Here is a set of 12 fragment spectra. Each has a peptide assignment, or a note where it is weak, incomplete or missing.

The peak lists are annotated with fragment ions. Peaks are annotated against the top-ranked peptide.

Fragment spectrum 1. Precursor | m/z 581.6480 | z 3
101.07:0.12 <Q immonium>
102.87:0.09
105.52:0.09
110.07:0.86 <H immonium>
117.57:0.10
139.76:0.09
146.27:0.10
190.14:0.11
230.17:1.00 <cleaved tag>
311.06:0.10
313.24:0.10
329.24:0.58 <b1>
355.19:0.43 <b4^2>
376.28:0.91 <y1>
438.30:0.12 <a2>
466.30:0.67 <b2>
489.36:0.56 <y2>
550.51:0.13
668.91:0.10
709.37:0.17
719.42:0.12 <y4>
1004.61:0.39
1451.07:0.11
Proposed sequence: (+229.16)-VHQDLSDDDIK(+229.16) (confidence 99%)
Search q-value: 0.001; Protein's organism: Homo sapiens; Precursor neutral mass: 1741.922 Da

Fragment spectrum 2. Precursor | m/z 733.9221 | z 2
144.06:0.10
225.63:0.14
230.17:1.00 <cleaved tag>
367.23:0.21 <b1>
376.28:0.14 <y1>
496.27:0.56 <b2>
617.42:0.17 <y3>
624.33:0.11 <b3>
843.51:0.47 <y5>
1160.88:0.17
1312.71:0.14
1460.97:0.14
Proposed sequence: (+229.16)-HEQPELQK(+229.16) (confidence 99%)
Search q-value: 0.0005; Precursor neutral mass: 1465.830 Da

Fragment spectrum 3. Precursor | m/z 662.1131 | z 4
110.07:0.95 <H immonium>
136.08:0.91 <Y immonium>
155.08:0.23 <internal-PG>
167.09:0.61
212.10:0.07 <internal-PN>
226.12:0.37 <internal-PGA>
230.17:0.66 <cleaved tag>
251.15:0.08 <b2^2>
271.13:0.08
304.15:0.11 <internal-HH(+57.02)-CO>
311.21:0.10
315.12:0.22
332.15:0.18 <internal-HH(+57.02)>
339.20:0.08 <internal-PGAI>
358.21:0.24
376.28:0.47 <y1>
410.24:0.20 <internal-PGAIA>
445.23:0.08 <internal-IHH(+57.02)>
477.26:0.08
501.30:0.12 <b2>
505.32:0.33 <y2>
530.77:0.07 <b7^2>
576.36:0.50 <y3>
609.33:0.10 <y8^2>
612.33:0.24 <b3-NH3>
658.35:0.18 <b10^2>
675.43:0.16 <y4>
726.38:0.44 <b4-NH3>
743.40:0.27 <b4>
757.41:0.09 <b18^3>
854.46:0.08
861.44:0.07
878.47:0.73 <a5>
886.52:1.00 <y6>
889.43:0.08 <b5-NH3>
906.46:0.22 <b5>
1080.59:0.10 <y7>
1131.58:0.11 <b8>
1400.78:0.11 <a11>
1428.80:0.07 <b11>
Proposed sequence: (+229.16)-RDQNYPGAIAIHH(+57.02)PNVAEK(+229.16) (confidence 60%) / (+229.16)-RDQNYPGAIAIH(+57.02)HPNVAEK(+229.16) (confidence 15%)
The doubt is over which residue is modified.
Precursor neutral mass: 2644.423 Da

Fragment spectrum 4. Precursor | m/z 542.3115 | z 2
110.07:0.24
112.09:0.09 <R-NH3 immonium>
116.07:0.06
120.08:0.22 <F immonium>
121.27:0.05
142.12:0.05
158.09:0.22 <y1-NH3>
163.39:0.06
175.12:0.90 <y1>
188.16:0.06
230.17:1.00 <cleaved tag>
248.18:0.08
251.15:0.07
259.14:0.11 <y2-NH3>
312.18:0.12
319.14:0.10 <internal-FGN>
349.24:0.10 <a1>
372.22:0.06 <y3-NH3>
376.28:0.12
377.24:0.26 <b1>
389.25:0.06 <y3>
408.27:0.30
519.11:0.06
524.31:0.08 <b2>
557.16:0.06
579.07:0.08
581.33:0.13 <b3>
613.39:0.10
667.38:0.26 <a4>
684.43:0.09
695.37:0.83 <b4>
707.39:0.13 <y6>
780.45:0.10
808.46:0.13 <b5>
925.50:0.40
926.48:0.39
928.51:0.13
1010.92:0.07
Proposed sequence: (+229.16)-FFGNITR (confidence 99%)
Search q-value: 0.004; Protein's organism: Homo sapiens; Precursor neutral mass: 1082.608 Da

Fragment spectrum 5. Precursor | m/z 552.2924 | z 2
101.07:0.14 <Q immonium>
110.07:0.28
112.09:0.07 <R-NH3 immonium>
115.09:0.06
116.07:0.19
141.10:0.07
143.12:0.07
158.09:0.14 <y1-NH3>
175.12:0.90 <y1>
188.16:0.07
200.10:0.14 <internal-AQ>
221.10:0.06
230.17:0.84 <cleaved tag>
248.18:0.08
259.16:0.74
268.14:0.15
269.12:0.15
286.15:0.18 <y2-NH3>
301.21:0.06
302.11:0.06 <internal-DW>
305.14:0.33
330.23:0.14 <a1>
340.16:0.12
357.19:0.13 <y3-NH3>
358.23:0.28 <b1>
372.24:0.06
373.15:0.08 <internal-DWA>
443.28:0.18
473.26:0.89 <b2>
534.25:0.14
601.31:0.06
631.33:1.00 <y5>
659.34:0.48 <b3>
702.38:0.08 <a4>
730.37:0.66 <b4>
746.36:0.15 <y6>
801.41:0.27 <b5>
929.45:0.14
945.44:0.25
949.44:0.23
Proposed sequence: (+229.16)-QDWAAQR (confidence 99%)
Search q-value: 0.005; Protein's organism: Homo sapiens; Precursor neutral mass: 1102.570 Da

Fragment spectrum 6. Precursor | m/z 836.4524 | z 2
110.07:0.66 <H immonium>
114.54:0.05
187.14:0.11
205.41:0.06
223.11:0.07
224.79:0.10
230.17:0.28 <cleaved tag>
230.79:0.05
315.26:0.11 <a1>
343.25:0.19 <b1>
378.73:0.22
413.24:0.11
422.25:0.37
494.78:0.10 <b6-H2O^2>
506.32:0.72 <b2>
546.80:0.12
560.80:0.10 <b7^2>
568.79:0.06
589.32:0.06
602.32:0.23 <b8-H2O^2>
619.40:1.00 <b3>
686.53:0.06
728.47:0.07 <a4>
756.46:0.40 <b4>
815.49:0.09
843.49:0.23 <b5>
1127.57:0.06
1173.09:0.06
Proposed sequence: (+229.16)-IYIHSYNTATIF (confidence 99%)
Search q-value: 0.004; Protein's organism: Homo sapiens; Precursor neutral mass: 1670.890 Da

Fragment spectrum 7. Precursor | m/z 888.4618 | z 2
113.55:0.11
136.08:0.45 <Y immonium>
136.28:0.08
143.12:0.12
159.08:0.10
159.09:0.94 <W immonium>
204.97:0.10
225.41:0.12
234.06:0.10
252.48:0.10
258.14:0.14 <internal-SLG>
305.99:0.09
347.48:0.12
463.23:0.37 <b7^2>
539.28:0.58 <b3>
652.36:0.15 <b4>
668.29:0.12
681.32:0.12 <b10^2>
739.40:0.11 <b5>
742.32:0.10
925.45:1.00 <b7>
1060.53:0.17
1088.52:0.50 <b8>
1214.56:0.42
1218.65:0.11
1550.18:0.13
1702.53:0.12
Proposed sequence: (+229.16)-GHDISADYWSLGIL (confidence 85%)
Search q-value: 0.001; Protein's organism: Homo sapiens; Precursor neutral mass: 1774.909 Da

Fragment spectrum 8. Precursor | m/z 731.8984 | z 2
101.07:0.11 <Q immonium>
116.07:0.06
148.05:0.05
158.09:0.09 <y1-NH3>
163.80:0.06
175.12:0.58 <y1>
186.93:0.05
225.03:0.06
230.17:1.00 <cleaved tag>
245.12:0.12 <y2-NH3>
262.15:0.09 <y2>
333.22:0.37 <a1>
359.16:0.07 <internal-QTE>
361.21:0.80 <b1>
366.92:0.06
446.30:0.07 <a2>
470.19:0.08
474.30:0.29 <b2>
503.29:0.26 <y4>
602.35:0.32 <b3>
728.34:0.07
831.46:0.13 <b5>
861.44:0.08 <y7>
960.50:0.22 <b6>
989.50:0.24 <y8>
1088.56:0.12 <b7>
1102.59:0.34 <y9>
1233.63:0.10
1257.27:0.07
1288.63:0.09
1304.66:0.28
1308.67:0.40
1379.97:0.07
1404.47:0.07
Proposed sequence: (+229.16)-MIQQTEQLSR (confidence 99%)
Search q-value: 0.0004; Protein's organism: Homo sapiens; Precursor neutral mass: 1461.782 Da

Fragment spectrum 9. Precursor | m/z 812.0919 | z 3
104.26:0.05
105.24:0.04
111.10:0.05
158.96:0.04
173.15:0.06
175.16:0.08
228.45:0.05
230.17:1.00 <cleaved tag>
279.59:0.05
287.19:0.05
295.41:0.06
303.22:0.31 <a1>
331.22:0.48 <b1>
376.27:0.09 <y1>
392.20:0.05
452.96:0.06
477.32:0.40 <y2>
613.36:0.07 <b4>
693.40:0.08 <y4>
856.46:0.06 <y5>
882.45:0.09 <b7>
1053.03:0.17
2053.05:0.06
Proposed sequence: (+229.16)-TPGQGPDRPQEVSYTDTK(+229.16) (confidence 90%)
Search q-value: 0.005; Protein's organism: Homo sapiens; Precursor neutral mass: 2433.254 Da

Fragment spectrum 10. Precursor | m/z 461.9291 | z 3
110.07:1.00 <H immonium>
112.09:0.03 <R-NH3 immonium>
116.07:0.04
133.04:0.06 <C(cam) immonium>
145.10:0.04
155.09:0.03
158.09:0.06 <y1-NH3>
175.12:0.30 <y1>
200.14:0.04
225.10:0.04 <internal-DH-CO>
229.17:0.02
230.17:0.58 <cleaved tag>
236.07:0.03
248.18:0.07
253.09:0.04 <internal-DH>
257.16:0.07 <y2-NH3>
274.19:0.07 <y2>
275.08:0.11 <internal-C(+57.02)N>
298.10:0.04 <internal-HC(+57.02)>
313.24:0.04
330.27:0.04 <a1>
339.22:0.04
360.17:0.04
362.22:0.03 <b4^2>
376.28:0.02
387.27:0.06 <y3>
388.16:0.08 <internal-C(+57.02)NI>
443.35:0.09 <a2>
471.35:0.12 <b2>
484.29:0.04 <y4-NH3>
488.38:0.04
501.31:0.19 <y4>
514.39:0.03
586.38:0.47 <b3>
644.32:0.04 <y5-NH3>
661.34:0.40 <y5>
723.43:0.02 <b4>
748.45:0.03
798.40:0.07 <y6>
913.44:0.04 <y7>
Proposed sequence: K(+229.16)LDHC(+57.02)NIVR (confidence 70%) / (+229.16)-KLDHC(+57.02)NIVR (confidence 30%)
The doubt is over which residue is modified.
Precursor neutral mass: 1382.765 Da

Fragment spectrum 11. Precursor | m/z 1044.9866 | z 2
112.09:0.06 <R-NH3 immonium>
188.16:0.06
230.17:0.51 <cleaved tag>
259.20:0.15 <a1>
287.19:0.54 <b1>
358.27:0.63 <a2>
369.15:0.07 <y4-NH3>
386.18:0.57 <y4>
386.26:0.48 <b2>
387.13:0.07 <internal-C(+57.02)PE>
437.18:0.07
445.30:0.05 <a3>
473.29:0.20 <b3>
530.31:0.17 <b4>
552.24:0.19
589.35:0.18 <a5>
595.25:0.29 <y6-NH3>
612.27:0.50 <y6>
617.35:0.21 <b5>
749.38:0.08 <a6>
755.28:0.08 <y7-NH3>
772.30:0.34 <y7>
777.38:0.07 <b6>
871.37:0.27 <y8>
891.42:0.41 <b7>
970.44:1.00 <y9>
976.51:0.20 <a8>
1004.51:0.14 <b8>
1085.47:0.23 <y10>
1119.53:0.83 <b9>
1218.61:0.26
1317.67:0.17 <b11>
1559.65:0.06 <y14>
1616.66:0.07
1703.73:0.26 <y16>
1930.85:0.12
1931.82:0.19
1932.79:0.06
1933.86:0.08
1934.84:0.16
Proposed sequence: (+229.16)-GVSGSC(+57.02)NIDVVC(+57.02)PEGD(-18.01)GR (confidence 85%)
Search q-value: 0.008; Protein's organism: Achromobacter lyticus; Precursor neutral mass: 2087.959 Da

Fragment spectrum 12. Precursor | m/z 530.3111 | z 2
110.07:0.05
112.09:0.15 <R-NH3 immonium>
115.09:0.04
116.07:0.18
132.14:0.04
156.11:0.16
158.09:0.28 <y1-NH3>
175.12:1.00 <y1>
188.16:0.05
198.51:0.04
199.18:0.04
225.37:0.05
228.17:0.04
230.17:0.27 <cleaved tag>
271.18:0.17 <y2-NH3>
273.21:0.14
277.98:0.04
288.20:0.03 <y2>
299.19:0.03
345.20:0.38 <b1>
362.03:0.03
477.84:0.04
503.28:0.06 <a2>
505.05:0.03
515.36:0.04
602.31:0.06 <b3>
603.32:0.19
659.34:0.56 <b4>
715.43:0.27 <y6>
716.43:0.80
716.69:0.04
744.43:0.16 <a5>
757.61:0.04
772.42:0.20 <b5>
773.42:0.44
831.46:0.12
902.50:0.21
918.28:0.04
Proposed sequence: (+229.16)-DWAGLLR (confidence 95%)
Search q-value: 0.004; Protein's organism: Homo sapiens; Precursor neutral mass: 1058.608 Da

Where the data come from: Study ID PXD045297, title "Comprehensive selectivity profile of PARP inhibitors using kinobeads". The material is from Homo sapiens. Kinobeads competition pull-down with PARP inhibitors (olaparib, talazoparib, niraparib) in a lysate mix of human cell lines and placenta, in a 9-point dose-response with TMT quantification. The aim is to find kinase off-targets of each inhibitor. enzyme=trypsin.